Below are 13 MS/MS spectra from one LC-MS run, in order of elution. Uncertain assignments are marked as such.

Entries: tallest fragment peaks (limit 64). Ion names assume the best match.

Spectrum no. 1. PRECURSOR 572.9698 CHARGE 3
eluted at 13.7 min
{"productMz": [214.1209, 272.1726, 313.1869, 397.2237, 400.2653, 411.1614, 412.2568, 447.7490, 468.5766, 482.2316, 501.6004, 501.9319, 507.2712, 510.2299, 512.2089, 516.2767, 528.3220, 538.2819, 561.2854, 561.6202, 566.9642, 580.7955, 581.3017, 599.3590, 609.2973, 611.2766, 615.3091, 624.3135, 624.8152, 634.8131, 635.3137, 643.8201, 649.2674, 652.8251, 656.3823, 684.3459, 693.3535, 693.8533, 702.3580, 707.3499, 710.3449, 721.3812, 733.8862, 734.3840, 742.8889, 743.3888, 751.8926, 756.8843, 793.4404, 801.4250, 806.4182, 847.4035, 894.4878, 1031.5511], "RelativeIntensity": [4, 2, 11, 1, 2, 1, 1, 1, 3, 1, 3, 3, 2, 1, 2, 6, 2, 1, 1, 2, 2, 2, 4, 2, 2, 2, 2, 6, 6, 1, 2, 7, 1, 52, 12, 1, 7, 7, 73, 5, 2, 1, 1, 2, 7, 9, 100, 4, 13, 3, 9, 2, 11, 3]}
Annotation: no assignments
Interpretation: unassigned
Measured neutral mass: 1715.888 Da

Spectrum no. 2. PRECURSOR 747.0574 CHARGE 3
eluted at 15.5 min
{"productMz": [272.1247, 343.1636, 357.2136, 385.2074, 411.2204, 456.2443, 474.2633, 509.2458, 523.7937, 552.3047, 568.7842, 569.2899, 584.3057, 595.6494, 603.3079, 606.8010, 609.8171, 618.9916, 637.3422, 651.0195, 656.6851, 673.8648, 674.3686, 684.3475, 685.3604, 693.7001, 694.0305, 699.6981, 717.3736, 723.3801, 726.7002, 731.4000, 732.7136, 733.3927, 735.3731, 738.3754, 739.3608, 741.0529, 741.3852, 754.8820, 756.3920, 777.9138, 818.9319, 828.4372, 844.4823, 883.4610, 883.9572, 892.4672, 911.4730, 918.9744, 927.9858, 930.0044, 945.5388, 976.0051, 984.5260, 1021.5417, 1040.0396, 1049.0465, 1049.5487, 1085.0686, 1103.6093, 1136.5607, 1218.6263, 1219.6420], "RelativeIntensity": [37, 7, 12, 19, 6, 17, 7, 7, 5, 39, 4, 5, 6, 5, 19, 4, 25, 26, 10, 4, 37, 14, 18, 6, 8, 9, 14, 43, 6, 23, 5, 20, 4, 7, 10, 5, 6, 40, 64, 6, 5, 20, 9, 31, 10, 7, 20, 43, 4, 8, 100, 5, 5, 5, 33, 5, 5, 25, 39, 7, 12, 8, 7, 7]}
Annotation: no assignments
Interpretation: unidentified
Measured neutral mass: 2238.150 Da

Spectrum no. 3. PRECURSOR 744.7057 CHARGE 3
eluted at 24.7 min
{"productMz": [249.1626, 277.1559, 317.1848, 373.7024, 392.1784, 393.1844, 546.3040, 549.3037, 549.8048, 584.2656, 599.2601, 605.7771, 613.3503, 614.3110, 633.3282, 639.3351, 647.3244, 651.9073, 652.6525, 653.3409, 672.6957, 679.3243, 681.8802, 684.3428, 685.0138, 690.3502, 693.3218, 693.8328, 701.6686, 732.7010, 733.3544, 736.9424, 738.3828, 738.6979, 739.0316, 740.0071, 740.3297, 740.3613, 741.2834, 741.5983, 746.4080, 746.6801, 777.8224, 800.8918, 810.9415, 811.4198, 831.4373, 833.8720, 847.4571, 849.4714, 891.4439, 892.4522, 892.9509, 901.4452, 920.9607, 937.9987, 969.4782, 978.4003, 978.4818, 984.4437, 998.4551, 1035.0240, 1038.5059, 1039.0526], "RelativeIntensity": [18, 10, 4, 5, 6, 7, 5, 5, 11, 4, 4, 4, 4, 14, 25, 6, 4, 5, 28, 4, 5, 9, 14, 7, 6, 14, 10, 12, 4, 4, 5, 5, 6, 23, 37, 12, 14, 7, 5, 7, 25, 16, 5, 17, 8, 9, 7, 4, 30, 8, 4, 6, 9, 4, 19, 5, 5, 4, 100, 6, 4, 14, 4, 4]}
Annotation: no assignments
Interpretation: no reliable match
Measured neutral mass: 2231.095 Da

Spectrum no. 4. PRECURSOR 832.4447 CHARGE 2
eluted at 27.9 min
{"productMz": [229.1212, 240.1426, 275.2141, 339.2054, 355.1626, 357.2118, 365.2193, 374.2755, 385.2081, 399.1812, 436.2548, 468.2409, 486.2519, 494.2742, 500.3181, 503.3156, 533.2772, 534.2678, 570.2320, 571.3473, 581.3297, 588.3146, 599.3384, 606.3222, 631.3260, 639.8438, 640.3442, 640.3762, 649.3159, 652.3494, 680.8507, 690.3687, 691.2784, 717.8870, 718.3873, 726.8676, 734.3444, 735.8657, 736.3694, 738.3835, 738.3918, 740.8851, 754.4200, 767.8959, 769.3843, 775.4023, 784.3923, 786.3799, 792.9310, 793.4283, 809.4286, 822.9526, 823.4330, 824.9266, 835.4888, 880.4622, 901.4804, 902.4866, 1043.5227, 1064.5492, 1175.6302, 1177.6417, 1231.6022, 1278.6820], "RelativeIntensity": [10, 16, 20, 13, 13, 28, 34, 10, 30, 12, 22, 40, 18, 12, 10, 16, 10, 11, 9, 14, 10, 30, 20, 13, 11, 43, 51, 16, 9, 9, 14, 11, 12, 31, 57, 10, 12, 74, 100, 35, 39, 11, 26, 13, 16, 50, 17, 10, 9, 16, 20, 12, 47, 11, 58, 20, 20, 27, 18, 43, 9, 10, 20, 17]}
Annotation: 229.12 b2, 357.21 a4, 374.28 y3, 385.21 b4, 468.24 b5-H2O, 486.25 b5, 494.27 internal HEVK, 503.32 y4, 571.35 a6, 581.33 b6-H2O, 599.34 b6, 631.33 y10-NH3++, 639.84 y10++, 640.34 y10++ isotope, 640.38 y5, 717.89 y12++, 718.39 y12++ isotope, 754.42 y6, 775.40 y13++, 823.43 prec-NH3++, 901.48 y7, 902.49 y7 isotope, 1064.55 y8, 1177.64 y9, 1278.68 y10
Interpretation: LDGVTLYFNHEVKK at M+1
Estimated confidence: strong, 90%
Next best: nothing close
Calculated monoisotopic mass: 1661.8777 Da
Measured neutral mass: 1662.875 Da (M+1 peak)
Order not shown by the fragments: G3-V4, V12-K14

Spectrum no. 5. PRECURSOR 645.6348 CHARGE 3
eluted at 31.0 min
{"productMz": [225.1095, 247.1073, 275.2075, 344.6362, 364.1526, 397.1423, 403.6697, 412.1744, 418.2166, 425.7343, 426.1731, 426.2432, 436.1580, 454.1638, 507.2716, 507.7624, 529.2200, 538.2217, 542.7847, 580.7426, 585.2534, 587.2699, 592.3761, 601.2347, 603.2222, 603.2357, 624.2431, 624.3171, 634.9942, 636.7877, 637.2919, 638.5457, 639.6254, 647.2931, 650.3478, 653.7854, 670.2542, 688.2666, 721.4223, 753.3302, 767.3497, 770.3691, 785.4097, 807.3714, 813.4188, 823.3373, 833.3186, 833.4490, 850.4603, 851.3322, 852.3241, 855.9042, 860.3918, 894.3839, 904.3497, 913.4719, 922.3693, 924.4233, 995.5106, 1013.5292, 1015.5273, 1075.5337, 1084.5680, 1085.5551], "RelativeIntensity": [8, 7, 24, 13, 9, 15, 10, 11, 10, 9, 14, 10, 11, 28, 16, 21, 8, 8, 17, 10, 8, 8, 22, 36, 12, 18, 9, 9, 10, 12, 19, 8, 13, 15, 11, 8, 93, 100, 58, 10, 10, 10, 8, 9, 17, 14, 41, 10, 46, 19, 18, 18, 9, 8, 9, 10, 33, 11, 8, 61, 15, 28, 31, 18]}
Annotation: no assignments
Interpretation: unidentified
Measured neutral mass: 1933.883 Da

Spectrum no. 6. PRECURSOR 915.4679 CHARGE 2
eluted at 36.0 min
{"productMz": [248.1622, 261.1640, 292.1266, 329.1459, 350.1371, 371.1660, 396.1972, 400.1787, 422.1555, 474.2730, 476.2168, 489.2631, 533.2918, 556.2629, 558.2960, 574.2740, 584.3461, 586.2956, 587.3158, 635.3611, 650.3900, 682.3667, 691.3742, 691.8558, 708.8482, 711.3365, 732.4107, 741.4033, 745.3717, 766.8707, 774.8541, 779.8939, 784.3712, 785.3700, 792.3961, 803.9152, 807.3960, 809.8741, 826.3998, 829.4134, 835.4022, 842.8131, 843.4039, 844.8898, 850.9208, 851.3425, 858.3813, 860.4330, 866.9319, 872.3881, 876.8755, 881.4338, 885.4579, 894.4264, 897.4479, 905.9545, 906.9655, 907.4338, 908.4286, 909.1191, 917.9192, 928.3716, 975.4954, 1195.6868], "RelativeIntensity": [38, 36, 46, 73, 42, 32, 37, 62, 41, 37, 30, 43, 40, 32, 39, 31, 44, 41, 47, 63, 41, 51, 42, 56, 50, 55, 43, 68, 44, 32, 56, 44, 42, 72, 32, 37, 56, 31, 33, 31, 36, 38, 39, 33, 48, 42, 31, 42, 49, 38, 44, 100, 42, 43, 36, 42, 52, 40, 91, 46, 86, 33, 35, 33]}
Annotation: no assignments
Interpretation: unknown
Measured neutral mass: 1828.921 Da

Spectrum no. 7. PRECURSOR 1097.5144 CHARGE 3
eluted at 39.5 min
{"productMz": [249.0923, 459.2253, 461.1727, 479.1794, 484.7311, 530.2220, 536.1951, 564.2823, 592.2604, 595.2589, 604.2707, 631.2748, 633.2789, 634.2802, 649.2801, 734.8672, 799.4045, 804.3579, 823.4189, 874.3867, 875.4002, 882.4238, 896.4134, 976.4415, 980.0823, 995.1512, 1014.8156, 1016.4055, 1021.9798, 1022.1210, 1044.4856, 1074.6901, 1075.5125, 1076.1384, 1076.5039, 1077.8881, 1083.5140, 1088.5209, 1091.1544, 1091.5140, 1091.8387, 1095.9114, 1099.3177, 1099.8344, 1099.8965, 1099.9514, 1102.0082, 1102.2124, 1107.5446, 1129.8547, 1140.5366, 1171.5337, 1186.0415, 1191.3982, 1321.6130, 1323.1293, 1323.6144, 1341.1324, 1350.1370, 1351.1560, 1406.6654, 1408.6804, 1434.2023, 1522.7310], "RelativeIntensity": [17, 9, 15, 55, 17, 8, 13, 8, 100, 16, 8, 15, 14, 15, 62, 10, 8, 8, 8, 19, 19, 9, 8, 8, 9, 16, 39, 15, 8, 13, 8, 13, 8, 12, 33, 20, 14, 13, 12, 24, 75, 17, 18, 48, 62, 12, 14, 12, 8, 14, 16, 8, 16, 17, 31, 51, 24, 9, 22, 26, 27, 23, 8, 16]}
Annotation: no assignments
Interpretation: no peptide assigned
Measured neutral mass: 3289.521 Da

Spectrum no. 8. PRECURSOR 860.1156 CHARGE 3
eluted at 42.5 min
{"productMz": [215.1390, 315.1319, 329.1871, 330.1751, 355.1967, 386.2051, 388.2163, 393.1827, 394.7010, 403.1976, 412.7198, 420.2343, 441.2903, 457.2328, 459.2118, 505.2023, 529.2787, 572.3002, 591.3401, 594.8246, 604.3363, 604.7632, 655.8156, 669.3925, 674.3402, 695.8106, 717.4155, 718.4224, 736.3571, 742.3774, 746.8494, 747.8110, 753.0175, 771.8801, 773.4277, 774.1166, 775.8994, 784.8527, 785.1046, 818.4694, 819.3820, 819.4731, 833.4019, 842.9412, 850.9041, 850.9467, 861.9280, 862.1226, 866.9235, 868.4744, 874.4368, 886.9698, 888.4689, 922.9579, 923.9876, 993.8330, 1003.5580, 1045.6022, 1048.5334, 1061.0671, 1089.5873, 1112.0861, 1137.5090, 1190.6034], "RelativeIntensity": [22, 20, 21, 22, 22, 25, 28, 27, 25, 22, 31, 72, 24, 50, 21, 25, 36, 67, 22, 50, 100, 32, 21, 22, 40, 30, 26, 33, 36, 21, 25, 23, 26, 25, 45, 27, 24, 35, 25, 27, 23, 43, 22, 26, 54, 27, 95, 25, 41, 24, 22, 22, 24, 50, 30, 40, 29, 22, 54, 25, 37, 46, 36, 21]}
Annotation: no assignments
Interpretation: no reliable match
Measured neutral mass: 2577.325 Da

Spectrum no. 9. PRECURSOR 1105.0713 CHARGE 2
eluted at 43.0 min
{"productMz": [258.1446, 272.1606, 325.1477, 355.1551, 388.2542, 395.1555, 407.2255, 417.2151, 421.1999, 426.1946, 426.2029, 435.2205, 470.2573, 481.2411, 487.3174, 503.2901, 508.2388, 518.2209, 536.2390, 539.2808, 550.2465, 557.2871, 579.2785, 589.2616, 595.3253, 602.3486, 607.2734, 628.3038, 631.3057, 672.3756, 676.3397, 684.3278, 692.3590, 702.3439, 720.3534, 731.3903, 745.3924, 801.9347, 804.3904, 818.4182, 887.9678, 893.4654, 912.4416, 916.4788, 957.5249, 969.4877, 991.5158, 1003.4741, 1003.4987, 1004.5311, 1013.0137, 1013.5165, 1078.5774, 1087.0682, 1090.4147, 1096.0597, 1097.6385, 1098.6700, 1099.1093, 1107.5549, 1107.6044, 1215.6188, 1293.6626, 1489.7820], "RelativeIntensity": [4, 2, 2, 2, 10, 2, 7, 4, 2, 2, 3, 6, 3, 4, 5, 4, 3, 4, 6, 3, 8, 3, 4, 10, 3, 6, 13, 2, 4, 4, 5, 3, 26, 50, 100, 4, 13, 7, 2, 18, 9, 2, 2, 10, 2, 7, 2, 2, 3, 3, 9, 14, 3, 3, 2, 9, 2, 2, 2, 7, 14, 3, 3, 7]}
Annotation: no assignments
Interpretation: not identified
Measured neutral mass: 2208.128 Da
Some peaks fit a peptide that may have been co-isolated: LASYNGIPVSQFLSEDVLQK (2+), giving 272.16 b3, 388.25 y3, 435.22 b4, 602.35 y5, 731.39 y6, 1078.58 y9, 1293.66 y11, 1489.78 y13

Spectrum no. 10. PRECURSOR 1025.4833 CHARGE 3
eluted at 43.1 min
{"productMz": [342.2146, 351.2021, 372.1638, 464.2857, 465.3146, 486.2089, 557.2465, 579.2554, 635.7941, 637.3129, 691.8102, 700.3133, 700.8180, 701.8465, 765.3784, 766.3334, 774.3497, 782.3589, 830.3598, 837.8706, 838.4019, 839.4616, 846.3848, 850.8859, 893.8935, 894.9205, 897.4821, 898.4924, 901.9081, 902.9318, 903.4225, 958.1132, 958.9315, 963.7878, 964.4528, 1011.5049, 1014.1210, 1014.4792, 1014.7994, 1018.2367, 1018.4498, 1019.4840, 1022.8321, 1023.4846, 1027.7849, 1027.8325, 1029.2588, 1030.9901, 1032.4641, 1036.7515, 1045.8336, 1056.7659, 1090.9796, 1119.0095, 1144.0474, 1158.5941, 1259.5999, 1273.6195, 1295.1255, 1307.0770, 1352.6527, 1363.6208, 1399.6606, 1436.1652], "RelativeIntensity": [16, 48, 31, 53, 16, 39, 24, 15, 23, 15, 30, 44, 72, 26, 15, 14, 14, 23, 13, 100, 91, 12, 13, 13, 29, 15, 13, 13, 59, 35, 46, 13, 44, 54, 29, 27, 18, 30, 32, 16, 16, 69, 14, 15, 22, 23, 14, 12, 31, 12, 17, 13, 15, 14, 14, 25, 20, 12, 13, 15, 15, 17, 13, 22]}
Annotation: no assignments
Interpretation: no peptide assigned
Measured neutral mass: 3073.428 Da

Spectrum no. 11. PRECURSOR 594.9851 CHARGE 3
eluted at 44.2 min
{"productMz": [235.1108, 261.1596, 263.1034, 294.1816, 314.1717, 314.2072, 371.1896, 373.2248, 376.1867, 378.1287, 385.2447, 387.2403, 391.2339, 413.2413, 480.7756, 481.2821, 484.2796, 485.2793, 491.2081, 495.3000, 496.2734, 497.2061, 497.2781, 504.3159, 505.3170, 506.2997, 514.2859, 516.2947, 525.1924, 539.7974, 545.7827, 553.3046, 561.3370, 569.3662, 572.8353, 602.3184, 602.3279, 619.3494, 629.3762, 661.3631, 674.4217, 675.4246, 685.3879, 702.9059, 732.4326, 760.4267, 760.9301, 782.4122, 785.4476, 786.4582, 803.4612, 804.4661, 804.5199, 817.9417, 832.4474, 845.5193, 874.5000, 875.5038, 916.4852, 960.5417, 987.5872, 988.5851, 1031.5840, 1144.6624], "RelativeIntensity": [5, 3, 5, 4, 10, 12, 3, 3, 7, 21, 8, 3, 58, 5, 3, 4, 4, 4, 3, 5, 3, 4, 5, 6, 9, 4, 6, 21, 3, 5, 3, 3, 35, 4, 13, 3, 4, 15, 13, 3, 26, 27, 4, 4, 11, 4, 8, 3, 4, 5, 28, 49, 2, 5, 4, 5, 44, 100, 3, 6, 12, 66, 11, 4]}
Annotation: no assignments
Interpretation: no reliable match
Measured neutral mass: 1781.933 Da
Some peaks fit a peptide that may have been co-isolated: SLLAELGLPFK (2+), giving 294.18 y2, 314.21 b3, 385.24 b4, 391.23 y3, 504.32 y4, 514.29 b5, 561.34 y5, 674.42 y6, 803.46 y7, 874.50 y8, 987.59 y9

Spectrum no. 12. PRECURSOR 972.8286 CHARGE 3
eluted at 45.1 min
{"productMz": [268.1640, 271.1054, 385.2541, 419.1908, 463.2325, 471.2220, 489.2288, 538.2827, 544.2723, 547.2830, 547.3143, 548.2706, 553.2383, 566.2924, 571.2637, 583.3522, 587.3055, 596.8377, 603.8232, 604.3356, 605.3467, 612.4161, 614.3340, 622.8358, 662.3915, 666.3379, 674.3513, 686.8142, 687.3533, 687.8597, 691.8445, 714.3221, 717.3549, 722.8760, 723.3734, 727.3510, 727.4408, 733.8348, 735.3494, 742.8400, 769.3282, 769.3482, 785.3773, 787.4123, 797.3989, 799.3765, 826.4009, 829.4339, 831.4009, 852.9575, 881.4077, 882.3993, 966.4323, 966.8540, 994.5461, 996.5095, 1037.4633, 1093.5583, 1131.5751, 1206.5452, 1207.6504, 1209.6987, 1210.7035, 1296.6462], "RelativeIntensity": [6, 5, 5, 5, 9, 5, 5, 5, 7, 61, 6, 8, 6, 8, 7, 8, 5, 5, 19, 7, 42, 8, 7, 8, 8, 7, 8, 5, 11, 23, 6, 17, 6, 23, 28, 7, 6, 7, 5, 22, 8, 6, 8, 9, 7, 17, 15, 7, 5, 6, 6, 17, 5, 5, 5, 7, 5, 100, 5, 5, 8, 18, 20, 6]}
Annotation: no assignments
Interpretation: none found
Measured neutral mass: 2915.464 Da

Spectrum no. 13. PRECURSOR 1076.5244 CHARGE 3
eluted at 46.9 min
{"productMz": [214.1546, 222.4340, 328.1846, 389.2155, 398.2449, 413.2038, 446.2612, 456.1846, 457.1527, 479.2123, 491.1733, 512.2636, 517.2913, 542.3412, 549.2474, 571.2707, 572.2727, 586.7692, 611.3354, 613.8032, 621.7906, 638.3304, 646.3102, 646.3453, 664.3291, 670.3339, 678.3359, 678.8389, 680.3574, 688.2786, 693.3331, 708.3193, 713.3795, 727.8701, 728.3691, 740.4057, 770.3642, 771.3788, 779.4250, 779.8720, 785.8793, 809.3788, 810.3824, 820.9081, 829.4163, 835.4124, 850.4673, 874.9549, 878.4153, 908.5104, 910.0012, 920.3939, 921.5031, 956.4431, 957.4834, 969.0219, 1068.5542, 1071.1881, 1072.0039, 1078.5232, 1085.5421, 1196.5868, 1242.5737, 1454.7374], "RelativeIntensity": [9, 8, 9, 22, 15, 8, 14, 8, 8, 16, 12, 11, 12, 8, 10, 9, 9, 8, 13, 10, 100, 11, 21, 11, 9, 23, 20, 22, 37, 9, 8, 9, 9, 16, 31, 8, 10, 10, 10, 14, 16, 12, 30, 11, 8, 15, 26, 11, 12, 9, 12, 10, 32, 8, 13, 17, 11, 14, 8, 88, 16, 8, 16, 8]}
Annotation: no assignments
Interpretation: not identified
Measured neutral mass: 3226.551 Da
Some peaks fit a peptide that may have been co-isolated: QIFQEYFTNAIVDVQEDTYAAVYATTPK (3+), giving 389.22 b3, 446.26 y4, 680.36 y6, 779.43 y7, 809.38 b6, 850.47 y8, 921.50 y9, 1242.57 b10, 1454.74 b12

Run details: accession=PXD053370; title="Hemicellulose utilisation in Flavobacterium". The biological material was derived from Flavobacterium sp. F52. Conditions of this sample: strain: DSM2064 (UW101); material: whole cells; medium: minimal A medium with glucose. For digestion, trypsin was used. The measurements were made on Orbitrap Fusion.